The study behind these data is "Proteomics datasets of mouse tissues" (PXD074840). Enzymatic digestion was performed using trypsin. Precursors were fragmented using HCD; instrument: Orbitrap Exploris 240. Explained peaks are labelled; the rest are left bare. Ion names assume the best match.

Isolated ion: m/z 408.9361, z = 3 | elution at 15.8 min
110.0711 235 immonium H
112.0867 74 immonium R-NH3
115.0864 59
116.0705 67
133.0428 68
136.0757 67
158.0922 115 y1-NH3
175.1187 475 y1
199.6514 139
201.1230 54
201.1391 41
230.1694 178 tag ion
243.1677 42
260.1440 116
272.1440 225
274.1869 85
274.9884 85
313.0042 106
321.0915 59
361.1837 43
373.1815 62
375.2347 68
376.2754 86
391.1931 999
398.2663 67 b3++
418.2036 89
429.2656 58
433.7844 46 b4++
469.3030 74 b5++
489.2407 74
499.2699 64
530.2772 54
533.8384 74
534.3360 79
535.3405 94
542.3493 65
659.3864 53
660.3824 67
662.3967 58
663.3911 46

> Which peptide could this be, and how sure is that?
[TMT6plex]-K[TMT6plex]AHAAIR
Match probability: 98%

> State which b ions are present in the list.
b3, b4 and b5.